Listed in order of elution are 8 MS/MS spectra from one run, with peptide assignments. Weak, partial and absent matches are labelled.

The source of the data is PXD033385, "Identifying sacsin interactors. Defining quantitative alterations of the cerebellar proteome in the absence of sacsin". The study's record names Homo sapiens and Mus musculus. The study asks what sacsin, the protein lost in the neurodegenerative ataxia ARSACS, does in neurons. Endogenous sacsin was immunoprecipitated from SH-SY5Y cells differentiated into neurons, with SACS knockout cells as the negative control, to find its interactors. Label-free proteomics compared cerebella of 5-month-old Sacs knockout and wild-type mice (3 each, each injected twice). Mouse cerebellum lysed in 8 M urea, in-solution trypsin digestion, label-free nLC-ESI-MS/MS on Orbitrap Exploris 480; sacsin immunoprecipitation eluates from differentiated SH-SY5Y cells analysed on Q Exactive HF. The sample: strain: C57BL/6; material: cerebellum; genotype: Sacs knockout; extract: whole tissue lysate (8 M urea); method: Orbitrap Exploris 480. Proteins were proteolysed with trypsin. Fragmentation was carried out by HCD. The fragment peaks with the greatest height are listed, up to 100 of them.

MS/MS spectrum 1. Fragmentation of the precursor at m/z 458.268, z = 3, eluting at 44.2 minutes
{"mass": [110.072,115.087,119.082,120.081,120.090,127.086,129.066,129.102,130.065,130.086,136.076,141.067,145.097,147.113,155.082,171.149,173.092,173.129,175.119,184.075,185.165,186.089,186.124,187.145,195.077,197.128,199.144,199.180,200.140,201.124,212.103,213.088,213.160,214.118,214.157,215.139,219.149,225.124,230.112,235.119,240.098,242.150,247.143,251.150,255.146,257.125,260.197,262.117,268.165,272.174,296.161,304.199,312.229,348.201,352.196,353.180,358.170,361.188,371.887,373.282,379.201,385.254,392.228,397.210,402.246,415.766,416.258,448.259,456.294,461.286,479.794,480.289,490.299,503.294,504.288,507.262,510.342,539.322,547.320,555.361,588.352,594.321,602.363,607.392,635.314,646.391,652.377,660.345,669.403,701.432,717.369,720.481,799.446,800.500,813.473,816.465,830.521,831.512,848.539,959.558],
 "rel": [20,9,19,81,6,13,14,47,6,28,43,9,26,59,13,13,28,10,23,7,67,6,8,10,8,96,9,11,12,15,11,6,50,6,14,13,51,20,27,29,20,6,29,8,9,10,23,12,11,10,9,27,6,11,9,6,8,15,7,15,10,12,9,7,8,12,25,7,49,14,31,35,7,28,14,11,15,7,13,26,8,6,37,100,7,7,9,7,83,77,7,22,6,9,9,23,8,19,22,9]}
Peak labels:
147.11 y1+ +K
260.20 y2+ +L
373.28 y3+ +L
187.15 y3++
510.34 y4+ +H
607.39 y5+ +P
304.20 y5++
720.48 y6+ +L
848.54 y7+ +Q
539.32 y9++ +TQ
225.12 b2+ +[Glu->pyro-Glu]-EL
296.16 b3+ +A
397.21 b4+ +T
129.10 y1-H2O+
130.09 y1-NH3+
831.51 y7-NH3+
416.26 y7-NH3++
959.56 y8-NH3+
480.29 y8-NH3++
379.20 b4-H2O+
507.26 b5-H2O+
635.31 b6-H2O+
197.13 a2+
268.17 a3+
348.20 internal LPH
461.29 internal LPHL
110.07 imm. H
Likeliest peptide: [Glu->pyro-Glu]-ELATQQLPHLLK (likely)

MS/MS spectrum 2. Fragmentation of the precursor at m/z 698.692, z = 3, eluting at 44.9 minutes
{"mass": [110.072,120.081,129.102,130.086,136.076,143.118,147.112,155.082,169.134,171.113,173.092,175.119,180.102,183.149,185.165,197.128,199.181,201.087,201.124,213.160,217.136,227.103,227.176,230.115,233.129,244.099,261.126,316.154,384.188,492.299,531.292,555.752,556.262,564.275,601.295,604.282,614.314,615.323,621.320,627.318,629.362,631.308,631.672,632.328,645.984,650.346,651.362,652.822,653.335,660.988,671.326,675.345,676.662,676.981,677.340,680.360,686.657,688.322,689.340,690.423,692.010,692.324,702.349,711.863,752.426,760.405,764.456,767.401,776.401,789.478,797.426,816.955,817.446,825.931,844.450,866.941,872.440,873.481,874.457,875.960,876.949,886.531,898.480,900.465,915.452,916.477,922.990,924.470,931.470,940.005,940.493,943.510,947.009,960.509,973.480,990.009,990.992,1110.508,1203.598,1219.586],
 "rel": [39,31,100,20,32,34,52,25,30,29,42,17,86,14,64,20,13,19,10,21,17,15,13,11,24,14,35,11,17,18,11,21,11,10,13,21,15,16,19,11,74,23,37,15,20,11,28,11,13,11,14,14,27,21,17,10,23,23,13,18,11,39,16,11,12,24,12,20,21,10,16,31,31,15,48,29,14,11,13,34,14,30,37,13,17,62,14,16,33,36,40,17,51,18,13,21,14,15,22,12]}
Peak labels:
147.11 y1+ +K
629.36 y6+
760.41 y7+ +M
873.48 y8+ +L
960.51 y9+ +S
866.94 y15++
916.48 y16++ +V
990.01 y17++ +M[Oxidation]
261.13 b2+ +LM[Oxidation]
874.46 b7+
1219.59 b10+ +EES
973.48 b17++
129.10 y1-H2O+
130.09 y1-NH3+
943.51 y9-NH3+
197.13 b2-CH4SO+
601.30 b10-H2O++
915.45 b16-NH3++
233.13 a2+
692.01 precursor-H2O+++
Likeliest peptide: LM[Oxidation]VMVRQEESLMPSQAVK selected as M+2 (near certain)
Intensity explained: 25%; Residues whose order the peaks leave open: M4-Q7, P13-V17

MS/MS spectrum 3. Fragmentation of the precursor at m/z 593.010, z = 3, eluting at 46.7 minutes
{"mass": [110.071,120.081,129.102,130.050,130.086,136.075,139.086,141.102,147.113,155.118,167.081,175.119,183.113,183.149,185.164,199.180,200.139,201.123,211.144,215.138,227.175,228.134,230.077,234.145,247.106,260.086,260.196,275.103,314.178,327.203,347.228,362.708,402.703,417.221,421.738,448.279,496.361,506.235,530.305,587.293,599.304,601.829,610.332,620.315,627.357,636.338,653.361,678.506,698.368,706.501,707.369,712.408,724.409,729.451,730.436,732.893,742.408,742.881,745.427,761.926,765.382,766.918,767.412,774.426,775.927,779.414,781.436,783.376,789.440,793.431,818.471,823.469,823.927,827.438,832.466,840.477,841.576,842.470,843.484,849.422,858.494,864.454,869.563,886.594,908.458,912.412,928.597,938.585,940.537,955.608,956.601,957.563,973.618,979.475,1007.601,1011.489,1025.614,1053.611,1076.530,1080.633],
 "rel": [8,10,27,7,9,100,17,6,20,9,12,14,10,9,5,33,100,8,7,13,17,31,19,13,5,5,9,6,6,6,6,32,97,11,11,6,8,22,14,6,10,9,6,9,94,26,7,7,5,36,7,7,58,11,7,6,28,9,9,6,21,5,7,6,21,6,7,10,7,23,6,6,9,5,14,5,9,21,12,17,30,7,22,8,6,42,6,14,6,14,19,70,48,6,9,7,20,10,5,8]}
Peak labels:
175.12 y1+ +R
417.22 y4+ +NGA
530.31 y5+ +L
627.36 y6+ +P
314.18 y6++
724.41 y7+ +P
362.71 y7++
908.46 y9+ +SN[Ammonia-loss]
775.93 y14++
832.47 y15++ +L
227.18 b2+ +IL
496.36 b4+ +IR
706.50 b6+ +PL
869.56 b7+ +Y
956.60 b8+ +S
1053.61 b9+ +N[Ammonia-loss]
610.33 y6-NH3+
402.70 y8-NH3++
766.92 y14-H2O++
767.41 y14-NH3++
823.47 y15-H2O++
938.59 b8-H2O+
199.18 a2+
678.51 a6+
928.60 a8+
1025.61 a9+
136.08 imm. Y
Likeliest peptide: ILIRPLYSN[Ammonia-loss]PPLNGAR (very likely)
Intensity explained: 41%; Residues whose order the peaks leave open: I3-R4, P5-L6, N13-A15

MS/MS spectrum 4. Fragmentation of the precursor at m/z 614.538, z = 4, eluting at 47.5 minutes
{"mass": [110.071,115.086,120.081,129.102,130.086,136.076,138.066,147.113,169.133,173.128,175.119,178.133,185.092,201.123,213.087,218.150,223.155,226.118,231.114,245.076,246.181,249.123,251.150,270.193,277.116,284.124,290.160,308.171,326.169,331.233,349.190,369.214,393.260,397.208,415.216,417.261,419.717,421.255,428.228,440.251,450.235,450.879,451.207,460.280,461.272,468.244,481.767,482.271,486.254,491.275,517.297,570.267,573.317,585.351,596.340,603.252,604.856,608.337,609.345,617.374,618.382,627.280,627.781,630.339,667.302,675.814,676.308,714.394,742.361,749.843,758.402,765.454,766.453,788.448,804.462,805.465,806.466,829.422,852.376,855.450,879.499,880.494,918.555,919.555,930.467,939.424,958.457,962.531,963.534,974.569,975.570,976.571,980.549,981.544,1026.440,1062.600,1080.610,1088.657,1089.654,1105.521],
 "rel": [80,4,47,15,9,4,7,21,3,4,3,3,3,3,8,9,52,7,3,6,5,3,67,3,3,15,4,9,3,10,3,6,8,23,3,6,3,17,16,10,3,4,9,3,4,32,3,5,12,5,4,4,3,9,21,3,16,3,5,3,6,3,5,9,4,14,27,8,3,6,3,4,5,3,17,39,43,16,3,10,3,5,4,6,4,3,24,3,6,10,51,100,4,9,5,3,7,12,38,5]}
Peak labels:
147.11 y1+ +K
218.15 y2+ +A
349.19 y3+ +M
486.25 y4+ +H
675.81 y12++
450.88 y12+++
270.19 b2+ +LR
417.26 b3+ +F
585.35 b5+ +PA
714.39 b6+ +E
829.42 b7+ +D
415.22 b7++
958.46 b8+ +E
1105.52 b9+ +F
129.10 y1-H2O+
130.09 y1-NH3+
201.12 y2-NH3+
667.30 y12-NH3++
930.47 a8+
326.17 internal PDL
110.07 imm. H
120.08 imm. F
Likeliest peptide: LRFPAEDEFPDLSSHNNHMAK (very likely)
Intensity explained: 25%; Residues whose order the peaks leave open: L1-R2, P4-A5, P10-N17

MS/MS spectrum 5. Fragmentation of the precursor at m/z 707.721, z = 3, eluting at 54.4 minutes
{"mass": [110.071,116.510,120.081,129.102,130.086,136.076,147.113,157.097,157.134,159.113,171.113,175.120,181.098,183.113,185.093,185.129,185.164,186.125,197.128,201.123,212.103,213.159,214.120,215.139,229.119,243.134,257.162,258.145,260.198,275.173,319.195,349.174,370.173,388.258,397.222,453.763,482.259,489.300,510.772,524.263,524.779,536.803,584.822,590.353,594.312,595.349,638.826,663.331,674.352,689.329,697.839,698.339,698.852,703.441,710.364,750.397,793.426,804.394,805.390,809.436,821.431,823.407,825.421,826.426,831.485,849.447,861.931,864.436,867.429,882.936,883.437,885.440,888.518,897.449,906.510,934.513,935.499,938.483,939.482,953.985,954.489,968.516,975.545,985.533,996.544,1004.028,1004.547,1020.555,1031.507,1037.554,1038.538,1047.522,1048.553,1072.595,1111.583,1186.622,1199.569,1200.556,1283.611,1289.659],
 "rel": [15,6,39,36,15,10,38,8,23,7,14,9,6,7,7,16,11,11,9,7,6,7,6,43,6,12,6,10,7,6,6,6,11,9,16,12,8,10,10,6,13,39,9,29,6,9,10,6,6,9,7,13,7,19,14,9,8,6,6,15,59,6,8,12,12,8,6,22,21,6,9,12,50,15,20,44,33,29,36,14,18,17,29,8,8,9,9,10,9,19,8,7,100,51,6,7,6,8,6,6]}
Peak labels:
147.11 y1+ +K
275.17 y2+ +Q
388.26 y3+ +L
489.30 y4+ +T
590.35 y5+ +T
703.44 y6+ +I
831.49 y7+ +Q
888.52 y8+ +G
975.55 y9+ +S
1072.60 y10+ +P
536.80 y10++
1186.62 y11+ +N
968.52 y17++
1004.03 y18++ +A
185.13 b2+ +LA
674.35 b6+
821.43 b7+ +F
934.51 b8+ +I
1048.55 b9+ +N
524.78 b9++
1289.66 b12+ +PSG
129.10 y1-H2O+
130.09 y1-NH3+
257.16 y2-H2O+
258.15 y2-NH3+
584.82 y11-H2O++
804.39 b7-NH3+
157.13 a2+
1020.56 a9+
157.10 internal PS-CO
185.09 internal PS
197.13 internal IT-H2O
212.10 internal NP
215.14 internal IT
370.17 internal PSGQ
120.08 imm. F
805.39 b7-NH3+ 13C
Likeliest peptide: LAGERFFINPSGQITTLQK selected as M+1 (near certain)
Intensity explained: 54%; Residues whose order the peaks leave open: G3-F6

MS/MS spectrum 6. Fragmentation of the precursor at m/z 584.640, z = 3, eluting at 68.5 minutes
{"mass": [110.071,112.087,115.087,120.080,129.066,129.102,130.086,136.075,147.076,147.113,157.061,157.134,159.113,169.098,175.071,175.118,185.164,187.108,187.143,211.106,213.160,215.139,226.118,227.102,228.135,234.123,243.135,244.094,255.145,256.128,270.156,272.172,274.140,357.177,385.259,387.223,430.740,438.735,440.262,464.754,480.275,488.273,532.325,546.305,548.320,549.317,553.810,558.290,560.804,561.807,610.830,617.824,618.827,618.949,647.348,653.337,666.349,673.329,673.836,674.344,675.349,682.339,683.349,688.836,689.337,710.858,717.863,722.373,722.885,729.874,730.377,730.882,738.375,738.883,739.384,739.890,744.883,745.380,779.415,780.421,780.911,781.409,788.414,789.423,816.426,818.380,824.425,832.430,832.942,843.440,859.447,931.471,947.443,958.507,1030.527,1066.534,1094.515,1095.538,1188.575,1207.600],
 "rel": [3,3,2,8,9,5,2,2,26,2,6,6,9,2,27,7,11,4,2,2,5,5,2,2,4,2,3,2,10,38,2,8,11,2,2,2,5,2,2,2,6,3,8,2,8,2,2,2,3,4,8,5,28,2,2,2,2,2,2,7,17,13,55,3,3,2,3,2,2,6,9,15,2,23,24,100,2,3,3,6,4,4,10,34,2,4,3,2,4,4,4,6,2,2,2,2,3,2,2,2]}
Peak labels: none
Likeliest peptide: none found

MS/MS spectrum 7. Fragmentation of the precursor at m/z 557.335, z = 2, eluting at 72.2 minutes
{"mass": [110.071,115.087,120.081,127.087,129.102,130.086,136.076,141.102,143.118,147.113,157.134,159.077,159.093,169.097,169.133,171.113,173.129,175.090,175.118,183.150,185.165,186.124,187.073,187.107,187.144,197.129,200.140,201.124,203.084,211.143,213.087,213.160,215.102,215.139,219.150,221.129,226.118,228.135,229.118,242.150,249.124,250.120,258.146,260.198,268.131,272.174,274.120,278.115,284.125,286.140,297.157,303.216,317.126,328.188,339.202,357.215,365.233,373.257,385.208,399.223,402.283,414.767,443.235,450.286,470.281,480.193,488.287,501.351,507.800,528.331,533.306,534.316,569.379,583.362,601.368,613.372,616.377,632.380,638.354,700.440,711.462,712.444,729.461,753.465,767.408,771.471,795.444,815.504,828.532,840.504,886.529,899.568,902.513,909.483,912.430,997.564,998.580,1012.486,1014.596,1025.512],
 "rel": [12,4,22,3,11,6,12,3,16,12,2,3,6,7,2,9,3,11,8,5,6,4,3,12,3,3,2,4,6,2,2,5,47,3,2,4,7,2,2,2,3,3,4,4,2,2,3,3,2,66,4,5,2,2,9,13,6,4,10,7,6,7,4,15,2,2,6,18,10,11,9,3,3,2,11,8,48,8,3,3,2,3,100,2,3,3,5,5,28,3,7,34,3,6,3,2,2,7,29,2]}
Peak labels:
147.11 y1+ +K
303.22 y2+ +R
402.28 y3+ +V
501.35 y4+ +V
616.38 y5+ +D
729.46 y6+ +L
365.23 y6++
828.53 y7+ +V
414.77 y7++
899.57 y8+ +A
450.29 y8++
1014.60 y9+ +D
507.80 y9++
215.10 b2+ +VD
286.14 b3+ +A
385.21 b4+ +V
129.10 y1-H2O+
130.09 y1-NH3+
997.56 y9-NH3+
268.13 b3-H2O+
187.11 a2+
258.15 a3+
357.22 a4+
143.12 internal AV-CO
159.08 internal DA-CO
171.11 internal AV
185.17 internal VL-CO
187.07 internal DA
201.12 internal LD-CO
213.16 internal VL
229.12 internal LD
328.19 internal VLD
399.22 internal DAVL
Likeliest peptide: VDAVLDVVRK (near certain)
Intensity explained: 64%; Residues whose order the peaks leave open: none

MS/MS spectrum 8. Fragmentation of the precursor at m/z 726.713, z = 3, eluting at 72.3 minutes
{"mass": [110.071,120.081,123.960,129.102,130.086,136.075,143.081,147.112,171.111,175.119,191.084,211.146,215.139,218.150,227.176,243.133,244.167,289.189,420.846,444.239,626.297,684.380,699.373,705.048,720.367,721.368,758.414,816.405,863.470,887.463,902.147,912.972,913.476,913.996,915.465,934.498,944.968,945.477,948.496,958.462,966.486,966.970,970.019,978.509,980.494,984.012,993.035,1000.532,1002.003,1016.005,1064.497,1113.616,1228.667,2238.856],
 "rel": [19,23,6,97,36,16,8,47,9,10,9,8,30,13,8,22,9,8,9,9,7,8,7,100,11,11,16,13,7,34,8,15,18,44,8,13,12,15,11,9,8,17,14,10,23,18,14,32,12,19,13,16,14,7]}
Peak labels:
147.11 y1+ +K
218.15 y2+ +A
289.19 y3+ +A
1064.50 y9+
816.41 y14++
758.41 b6+
887.46 b7+ +E
444.24 b7++
1000.53 b8+ +I
1113.62 b9+ +I
1228.67 b10+ +D
944.97 b15++
980.49 b16++ +A
1016.01 b17++ +A
129.10 y1-H2O+
130.09 y1-NH3+
705.05 precursor-CH4SO+++
720.37 precursor-H2O+++
136.08 imm. Y
945.48 b15++ 13C
Likeliest peptide: YLRIPDEIIDM[Oxidation]VREEAAK selected as M+1 (near certain)
Intensity explained: 55%; Residues whose order the peaks leave open: Y1-I4, P5-D6, M11-E15